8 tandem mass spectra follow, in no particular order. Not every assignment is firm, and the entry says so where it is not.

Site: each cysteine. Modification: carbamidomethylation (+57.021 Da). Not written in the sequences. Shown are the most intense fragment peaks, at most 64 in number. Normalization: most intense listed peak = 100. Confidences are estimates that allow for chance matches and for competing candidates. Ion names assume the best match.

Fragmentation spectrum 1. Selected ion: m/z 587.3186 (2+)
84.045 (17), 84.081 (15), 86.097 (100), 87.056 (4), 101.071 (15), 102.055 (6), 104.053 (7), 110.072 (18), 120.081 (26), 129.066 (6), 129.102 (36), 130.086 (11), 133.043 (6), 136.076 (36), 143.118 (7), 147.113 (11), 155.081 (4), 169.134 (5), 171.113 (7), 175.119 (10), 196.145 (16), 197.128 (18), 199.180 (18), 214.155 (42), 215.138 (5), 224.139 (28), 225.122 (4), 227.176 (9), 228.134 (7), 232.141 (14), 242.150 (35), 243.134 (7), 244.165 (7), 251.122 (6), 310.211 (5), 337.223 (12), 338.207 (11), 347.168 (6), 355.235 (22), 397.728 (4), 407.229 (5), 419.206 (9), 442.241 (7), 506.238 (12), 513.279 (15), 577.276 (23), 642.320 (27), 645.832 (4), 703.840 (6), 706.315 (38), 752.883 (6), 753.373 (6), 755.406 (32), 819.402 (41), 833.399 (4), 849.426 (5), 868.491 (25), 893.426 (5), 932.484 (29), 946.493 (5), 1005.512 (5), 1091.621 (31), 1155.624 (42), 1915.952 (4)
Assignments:
86.097,imm. L/I
214.155,a2
819.402,y7
706.315,y6
242.150,b2
755.406,y7-64
932.484,y8
224.139,b2-18
642.320,y6-64
868.491,y8-64
577.276,y5
355.235,b3
199.180,internal LI-28
84.045,imm. E-18
513.279,y5-64
101.071,a1
506.238,y4
337.223,b3-18
338.207,b3-17
175.119,y1
419.206,y3
227.176,internal LI
442.241,y4-64
104.053,imm. M
243.134,internal IE
102.055,imm. E
215.138,internal IE-28
225.122,b2-17
Peptide call: QLIIEASPM(+15.99)R (prob. 0.98)
PTMs: oxidation on M9 | Mass error: +0.3 ppm | Explained intensity: 60% | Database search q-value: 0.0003

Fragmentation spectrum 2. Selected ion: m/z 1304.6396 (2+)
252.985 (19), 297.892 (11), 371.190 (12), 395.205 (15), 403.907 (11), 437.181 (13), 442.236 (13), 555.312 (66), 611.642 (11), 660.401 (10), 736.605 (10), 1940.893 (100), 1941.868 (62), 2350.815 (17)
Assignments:
1940.893,y17
555.312,b6
371.190,b4
Peptide call: ADALIALPGGYGTAEELMEMITWR (prob. 0.60)

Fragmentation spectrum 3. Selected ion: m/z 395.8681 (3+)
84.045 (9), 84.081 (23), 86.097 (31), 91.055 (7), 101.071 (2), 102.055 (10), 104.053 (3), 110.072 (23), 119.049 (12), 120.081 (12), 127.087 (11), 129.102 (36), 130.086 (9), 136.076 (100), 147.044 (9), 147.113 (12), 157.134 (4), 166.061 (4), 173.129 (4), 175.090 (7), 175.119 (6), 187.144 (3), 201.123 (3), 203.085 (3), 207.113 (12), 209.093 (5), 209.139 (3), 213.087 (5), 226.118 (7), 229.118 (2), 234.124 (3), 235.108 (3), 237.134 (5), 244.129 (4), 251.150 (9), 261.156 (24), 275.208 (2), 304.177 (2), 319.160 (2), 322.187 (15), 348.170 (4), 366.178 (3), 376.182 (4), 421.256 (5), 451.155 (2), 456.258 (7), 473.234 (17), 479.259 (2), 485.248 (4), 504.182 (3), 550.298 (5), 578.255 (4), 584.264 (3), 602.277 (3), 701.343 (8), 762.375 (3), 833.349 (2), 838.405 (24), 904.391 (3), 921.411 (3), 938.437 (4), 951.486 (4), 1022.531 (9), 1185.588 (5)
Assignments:
136.076,imm. Y
129.102,y1-18
86.097,imm. L/I
838.405,y7
261.156,y2
110.072,imm. H
84.081,imm. K-17
473.234,y4
322.187,internal ALH
147.113,y1
207.113,a2
102.055,imm. E
251.150,internal LH
1022.531,y9
130.086,y1-17
84.045,imm. E-18
701.343,y6
213.087,internal PD
421.256,internal ALHV
237.134,internal HV
1185.588,precursor
244.129,y2-17
485.248,b4
951.486,y8
376.182,y3
366.178,internal HVE
209.139,internal HV-28
234.124,b4-18(2+)
201.123,internal VE-28
602.277,y5
584.264,y5-18
235.108,b2
479.259,internal LHVE
229.118,internal VE
Peptide call: YALHVEPDNK (prob. 0.99)
PTMs: none | Mass error: -0.1 ppm | Explained intensity: 75% | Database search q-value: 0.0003

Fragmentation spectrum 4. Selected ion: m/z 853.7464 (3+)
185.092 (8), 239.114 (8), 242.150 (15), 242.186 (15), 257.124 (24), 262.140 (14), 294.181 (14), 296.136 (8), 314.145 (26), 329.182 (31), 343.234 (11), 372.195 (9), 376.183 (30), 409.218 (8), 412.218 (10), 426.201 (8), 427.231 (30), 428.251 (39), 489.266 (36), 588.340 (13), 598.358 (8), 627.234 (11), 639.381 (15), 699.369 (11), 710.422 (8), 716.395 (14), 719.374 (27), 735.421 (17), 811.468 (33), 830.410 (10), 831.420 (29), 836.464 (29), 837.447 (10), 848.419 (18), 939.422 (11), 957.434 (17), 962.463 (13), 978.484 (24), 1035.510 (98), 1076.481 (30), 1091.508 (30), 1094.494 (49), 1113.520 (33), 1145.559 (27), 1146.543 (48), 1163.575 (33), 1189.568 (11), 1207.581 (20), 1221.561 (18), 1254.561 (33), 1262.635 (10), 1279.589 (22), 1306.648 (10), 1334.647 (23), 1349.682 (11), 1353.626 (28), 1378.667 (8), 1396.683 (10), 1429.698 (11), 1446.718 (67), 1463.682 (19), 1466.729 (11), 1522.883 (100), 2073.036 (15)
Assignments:
1035.510,y9
1446.718,y13
1146.543,y10-17
489.266,y4
1163.575,y10
1113.520,b12
376.183,y3
831.420,y7
1145.559,y10-18
978.484,y8
1279.589,b14-18
242.186,b2
716.395,y6
262.140,y2
588.340,y5
1429.698,y13-17
1349.682,y12
699.369,y6-17
343.234,b3
1262.635,y11
1396.683,b15
412.218,internal PSVQ
1378.667,b15-18
185.092,internal SP
Peptide call: LKTPGDANGDGSPSVQGFDQVLNDK (prob. 0.99)
PTMs: none | Mass error: -2.9 ppm | Explained intensity: 41% | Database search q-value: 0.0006

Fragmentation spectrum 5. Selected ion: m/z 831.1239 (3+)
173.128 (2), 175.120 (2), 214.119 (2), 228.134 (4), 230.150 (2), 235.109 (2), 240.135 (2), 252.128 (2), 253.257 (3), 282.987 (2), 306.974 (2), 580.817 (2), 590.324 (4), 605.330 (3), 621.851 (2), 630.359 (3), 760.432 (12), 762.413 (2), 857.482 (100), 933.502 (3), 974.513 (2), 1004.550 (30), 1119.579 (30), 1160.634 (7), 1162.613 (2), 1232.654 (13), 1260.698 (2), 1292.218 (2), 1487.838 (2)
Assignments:
857.482,y8
1119.579,y10
1004.550,y9
1232.654,y11
760.432,y7
1160.634,b10
590.324,y5
228.134,internal NL
933.502,b8
630.359,b11(2+)
605.330,b5
214.119,internal NV
580.817,b10(2+)
175.120,y1
230.150,b2
Peptide call: TKFDLTNLLNVLDFPGLNSTLR (prob. 0.99)
PTMs: none | Mass error: +0.7 ppm | Explained intensity: 89% | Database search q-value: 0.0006

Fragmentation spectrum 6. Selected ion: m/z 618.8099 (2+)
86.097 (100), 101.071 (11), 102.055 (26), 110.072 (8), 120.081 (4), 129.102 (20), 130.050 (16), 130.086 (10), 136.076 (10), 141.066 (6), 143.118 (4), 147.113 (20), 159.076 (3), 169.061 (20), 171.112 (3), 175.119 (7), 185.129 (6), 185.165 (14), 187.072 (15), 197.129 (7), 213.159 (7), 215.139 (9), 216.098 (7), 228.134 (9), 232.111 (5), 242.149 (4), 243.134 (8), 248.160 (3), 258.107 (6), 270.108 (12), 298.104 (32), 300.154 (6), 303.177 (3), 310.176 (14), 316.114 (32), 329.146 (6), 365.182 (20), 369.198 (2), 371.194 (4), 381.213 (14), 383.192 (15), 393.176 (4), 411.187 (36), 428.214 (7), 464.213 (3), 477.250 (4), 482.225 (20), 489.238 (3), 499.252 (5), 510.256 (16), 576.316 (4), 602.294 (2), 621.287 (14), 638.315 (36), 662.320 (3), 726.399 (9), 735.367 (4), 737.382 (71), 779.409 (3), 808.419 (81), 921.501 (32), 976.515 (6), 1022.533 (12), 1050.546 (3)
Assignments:
86.097,imm. L/I
808.419,y7
737.382,y6
411.187,b4-18
638.315,y5
316.114,b3
921.501,y8
298.104,b3-18
102.055,a1
147.113,y1
129.102,y1-18
482.225,b5-18
169.061,b2-18
510.256,y4
187.072,b2
310.176,y2
381.213,y3
621.287,y5-17
101.071,imm. Q
136.076,imm. Y
130.086,y1-17
215.139,internal EL-28
228.134,internal VQ
243.134,internal EL
428.214,internal AVQE
185.129,internal LA
300.154,internal GEL
329.146,internal QEA
258.107,internal QE
143.118,internal AV-28
371.194,internal GELA
159.076,a2
171.112,internal AV
1050.546,y9
369.198,y6(2+)
Peptide call: EGELAVQEAYK (prob. 0.99)
PTMs: none | Mass error: +1.5 ppm | Explained intensity: 78% | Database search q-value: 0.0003

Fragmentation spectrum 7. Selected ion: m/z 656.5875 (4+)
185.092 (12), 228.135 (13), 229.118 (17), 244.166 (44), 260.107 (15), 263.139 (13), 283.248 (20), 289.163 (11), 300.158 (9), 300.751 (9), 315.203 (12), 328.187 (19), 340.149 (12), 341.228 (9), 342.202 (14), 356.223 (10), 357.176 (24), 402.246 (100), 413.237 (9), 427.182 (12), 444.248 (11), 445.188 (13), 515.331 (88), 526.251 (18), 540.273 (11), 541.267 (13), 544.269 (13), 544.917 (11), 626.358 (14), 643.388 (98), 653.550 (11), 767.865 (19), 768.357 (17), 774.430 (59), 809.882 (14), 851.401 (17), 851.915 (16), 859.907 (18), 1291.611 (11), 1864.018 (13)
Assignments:
402.246,y3
643.388,y5
515.331,y4
774.430,y6
357.176,internal NEI
767.865,b13(2+)
859.907,b15-18(2+)
260.107,internal MQ
809.882,b14-17(2+)
626.358,y5-17
541.267,b5
228.135,internal LN
185.092,b2
289.163,y2
Peptide call: SPNEILNEWSHNLTTLMQLLNR (prob. 0.90)
PTMs: none | Mass error: -0.6 ppm | Explained intensity: 57% | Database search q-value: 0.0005

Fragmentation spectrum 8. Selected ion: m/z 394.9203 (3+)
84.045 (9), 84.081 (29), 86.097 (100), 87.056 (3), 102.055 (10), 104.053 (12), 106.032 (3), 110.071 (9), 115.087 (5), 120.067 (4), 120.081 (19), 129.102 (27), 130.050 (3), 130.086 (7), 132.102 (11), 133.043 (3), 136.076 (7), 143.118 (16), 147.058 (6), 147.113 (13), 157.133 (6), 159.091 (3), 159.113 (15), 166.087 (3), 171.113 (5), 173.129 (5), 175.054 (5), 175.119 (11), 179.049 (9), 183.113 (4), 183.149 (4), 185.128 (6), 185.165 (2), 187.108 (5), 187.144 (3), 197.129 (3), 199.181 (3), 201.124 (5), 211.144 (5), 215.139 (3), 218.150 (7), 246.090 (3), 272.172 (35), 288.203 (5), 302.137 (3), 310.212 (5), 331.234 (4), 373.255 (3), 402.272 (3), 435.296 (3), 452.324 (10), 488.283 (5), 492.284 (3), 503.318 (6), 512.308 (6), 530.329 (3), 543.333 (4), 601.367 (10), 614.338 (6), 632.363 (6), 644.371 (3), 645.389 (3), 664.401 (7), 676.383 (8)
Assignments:
86.097,imm. L/I
84.081,imm. K-17
129.102,y1-18
147.113,y1
452.324,b4
102.055,imm. E
84.045,imm. E-18
218.150,y2
130.086,y1-17
503.318,y5
632.363,y6
310.212,internal PLV
201.124,y2-17
331.234,y3
435.296,b4-17
302.137,internal ETA
402.272,y4
Peptide call: KLPLVETALAK (prob. 0.99)
PTMs: none | Mass error: +0.6 ppm | Explained intensity: 45% | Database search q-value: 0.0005

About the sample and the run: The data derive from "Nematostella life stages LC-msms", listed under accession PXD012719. Species: Nematostella vectensis. The proteins underwent trypsin digestion. Instrument for these spectra: Q Exactive. Peaks come from MaxQuant's processed lists, in which most multiply charged fragments are given as 1+.